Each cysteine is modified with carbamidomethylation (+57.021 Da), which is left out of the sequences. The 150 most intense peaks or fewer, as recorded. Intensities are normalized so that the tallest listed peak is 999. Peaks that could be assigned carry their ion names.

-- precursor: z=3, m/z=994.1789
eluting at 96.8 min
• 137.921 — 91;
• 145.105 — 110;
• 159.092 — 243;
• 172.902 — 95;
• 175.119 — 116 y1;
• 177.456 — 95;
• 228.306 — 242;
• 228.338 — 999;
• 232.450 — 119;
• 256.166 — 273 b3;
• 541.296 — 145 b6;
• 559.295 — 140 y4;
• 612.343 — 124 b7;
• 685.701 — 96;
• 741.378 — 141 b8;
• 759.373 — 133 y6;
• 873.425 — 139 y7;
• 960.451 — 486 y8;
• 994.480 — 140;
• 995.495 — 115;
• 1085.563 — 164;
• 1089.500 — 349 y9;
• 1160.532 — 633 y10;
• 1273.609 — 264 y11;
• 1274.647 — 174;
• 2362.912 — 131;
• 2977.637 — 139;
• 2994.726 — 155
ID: ALAVGEAEPVVQTLETVLAESNAEQQQR
Assignment confidence: fairly high, 90%
Other candidates: -
PTMs: none | Chemical formula: C126H210N36O47 | Theoretical neutral mass: 2979.5149 Da | Mass error: -0.0 ppm | Share of listed intensity explained: 49% | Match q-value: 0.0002 | Source protein: Uncharacterized enzyme of heme biosynthesis (NCTC10529_01803, A0AAX2J6W0) | Protein positions: 235-262 | Measured neutral mass: 2979.515 Da | Residues the ladder does not order: A1-A3, V4-E6, P9-V17, A23-E24

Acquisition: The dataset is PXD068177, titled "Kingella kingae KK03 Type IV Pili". Taxonomy: Kingella kingae PYKK081. Sample details: strain: KK03; genotype: wild type; material: purified type IV pili; medium: chocolate agar. Cleaved with trypsin. Instrument | Orbitrap Exploris 480.